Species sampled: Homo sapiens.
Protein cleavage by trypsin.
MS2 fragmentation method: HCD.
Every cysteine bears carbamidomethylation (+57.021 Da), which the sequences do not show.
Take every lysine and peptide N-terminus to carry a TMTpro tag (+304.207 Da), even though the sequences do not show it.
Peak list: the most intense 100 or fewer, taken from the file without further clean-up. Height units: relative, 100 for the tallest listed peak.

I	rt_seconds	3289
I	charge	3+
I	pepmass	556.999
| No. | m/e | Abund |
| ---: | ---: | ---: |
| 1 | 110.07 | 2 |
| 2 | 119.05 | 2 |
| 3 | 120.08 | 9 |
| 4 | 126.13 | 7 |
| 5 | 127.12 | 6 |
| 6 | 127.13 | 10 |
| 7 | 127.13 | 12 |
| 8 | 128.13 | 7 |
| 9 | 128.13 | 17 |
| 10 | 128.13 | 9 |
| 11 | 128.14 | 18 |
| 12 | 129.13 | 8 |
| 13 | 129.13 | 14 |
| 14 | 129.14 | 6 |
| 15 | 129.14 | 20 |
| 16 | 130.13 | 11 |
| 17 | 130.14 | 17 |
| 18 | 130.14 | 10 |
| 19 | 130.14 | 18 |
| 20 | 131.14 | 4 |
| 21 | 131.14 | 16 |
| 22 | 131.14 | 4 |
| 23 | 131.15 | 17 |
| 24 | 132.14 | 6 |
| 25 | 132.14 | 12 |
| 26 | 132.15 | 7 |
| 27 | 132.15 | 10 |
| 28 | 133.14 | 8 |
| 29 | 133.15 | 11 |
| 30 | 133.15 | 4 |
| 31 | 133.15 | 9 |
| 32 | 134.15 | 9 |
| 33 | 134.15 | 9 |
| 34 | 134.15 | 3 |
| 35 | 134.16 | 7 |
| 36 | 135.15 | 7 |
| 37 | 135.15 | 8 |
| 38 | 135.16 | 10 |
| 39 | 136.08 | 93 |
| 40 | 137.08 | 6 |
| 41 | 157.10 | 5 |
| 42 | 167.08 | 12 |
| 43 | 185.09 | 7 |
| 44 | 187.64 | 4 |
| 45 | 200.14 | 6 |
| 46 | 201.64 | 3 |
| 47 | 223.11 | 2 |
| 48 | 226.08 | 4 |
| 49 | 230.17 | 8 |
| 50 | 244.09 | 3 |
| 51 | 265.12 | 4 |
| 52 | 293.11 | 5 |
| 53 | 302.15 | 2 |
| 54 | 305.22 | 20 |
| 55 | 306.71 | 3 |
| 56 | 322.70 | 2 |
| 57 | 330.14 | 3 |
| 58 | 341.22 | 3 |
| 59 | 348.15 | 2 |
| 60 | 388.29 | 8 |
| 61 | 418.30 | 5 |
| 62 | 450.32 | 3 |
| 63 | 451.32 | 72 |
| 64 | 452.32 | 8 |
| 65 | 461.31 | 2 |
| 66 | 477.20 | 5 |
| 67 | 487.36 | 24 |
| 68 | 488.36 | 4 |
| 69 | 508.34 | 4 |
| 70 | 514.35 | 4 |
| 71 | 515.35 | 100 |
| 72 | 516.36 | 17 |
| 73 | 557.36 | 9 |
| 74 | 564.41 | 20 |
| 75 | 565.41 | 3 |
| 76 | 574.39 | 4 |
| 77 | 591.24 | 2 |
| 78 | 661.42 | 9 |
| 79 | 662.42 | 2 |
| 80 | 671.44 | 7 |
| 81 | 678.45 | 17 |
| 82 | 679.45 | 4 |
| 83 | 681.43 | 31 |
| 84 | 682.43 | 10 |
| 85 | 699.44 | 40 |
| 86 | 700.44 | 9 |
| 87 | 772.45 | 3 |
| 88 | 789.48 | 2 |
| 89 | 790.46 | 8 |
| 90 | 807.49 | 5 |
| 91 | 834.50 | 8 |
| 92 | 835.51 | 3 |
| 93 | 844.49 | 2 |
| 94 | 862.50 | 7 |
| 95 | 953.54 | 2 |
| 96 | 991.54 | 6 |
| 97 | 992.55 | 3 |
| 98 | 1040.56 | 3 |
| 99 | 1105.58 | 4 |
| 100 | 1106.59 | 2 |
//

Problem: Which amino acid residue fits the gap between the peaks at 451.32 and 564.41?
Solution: Peak-to-peak difference 113.09; matches leucine or isoleucine (L/I), residue mass 113.08.

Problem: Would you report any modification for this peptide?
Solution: None to report.

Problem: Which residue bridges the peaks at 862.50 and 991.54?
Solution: gap=129.04; residue=glutamate (E); residue mass=129.04

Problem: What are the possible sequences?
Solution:
1. PLPSYENLK (0.99)

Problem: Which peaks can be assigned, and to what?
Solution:
126.13  tag reporter
127.12  tag reporter
127.13  tag reporter
127.13  tag reporter
128.13  tag reporter
128.13  tag reporter
128.13  tag reporter
128.14  tag reporter
129.13  tag reporter
129.13  tag reporter
129.14  tag reporter
129.14  tag reporter
130.13  tag reporter
130.14  tag reporter
130.14  tag reporter
130.14  tag reporter
131.14  tag reporter
131.14  tag reporter
131.14  tag reporter
131.15  tag reporter
132.14  tag reporter
132.14  tag reporter
132.15  tag reporter
132.15  tag reporter
133.14  tag reporter
133.15  tag reporter
133.15  tag reporter
133.15  tag reporter
134.15  tag reporter
134.15  tag reporter
134.15  tag reporter
134.16  tag reporter
135.15  tag reporter
135.15  tag reporter
135.16  tag reporter
136.08  Y immonium
137.08  Y immonium+i
157.10  int. PS-CO
167.08  int. PS-H2O
185.09  int. PS
226.08  int. EN-H2O
244.09  int. EN
265.12  int. YE-CO
293.11  int. YE
305.22  intact tag
330.14  int. PSY-H2O
348.15  int. PSY
451.32  y1
452.32  y1+i
477.20  int. PSYE
487.36  a2
488.36  a2+i
515.35  b2
516.36  b2+i
564.41  y2
565.41  y2+i
591.24  int. PSYEN
661.42  y3-NH3
662.42  y3-NH3+i
671.44  a4
678.45  y3
679.45  y3+i
681.43  b4-H2O
682.43  b4-H2O+i
699.44  b4
700.44  b4+i
789.48  y4-H2O
790.46  y4-NH3
807.49  y4
834.50  a5
835.51  a5+i
844.49  b5-H2O
862.50  b5
991.54  b6
992.55  b6+i
1040.56  y6-NH3
1105.58  b7
1106.59  b7+i